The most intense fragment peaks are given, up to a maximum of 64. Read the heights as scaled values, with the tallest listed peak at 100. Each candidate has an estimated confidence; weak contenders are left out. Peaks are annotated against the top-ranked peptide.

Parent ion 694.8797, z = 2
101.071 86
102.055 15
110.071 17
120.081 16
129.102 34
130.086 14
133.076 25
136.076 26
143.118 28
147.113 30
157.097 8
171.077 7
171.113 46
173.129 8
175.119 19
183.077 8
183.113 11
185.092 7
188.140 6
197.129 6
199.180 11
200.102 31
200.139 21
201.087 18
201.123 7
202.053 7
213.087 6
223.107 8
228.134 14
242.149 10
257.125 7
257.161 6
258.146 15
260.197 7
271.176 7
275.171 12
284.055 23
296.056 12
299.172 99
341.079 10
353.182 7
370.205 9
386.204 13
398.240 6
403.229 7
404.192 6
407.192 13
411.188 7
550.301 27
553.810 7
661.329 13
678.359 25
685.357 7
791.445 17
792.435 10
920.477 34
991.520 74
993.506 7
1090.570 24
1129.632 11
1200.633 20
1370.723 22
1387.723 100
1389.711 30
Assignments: 147.11 -> y1; 275.17 -> y2; 403.23 -> y3; 550.30 -> y4; 678.36 -> y5; 791.45 -> y6; 920.48 -> y7; 991.52 -> y8; 1090.57 -> y9; 171.11 -> b2; 299.17 -> b3; 398.24 -> b4; 129.10 -> y1-H2O; 130.09 -> y1-NH3; 257.16 -> y2-H2O; 258.15 -> y2-NH3; 386.20 -> y3-NH3; 661.33 -> y5-NH3; 1200.63 -> y10-H2O; 143.12 -> a2; 271.18 -> a3; 183.08 -> internal-AE-H2O; 200.10 -> internal-AQ; 200.14 -> internal-QV-CO; 201.09 -> internal-AE; 228.13 -> internal-QV; 242.15 -> internal-IQ; 257.13 -> internal-QQ; 404.19 -> internal-QFQ; 101.07 -> Q immonium; 102.06 -> E immonium; 120.08 -> F immonium
Possible sequences:
* VAQVAEIQFQQK (0.99)
Modified residues: none; Calculated mass: 1387.7460 Da; Precursor error: -0.8 ppm; Intensity explained: 63%; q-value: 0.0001; Protein's organism: Danio rerio; Neutral mass: 1387.745 Da; Residues the ladder does not order: V1-A2

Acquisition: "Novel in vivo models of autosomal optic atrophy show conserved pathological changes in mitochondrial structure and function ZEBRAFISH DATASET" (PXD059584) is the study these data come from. This one is from Danio rerio. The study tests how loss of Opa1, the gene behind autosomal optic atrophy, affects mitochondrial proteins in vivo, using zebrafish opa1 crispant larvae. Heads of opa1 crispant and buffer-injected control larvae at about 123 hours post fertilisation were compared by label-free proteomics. Proteolysis was carried out with trypsin. MS instrument: Q Exactive. Processing: isotope clusters collapsed and converted to charge 1; other peaks left as measured.